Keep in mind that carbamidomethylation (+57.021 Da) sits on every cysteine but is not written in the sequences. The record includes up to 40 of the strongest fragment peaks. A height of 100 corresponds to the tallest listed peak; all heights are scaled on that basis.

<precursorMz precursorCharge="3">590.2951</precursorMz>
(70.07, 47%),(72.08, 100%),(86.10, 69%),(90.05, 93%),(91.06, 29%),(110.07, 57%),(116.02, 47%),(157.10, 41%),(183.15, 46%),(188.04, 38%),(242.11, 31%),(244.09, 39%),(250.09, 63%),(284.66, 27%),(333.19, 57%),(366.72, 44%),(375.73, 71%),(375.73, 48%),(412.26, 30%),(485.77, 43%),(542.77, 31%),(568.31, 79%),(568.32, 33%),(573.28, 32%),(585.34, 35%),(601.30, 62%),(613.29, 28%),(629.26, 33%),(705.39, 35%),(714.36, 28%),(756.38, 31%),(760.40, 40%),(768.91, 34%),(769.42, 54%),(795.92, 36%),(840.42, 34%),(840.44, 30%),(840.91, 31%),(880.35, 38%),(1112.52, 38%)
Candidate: none found

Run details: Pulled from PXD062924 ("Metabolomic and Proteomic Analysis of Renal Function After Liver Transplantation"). The sample derives from Homo sapiens. Experimental condition: run type: pooled QC; method: iterative MS/MS, 8 µl injection, HSA/immunoglobulin depleted. Enzyme: trypsin. Acquired with CID fragmentation.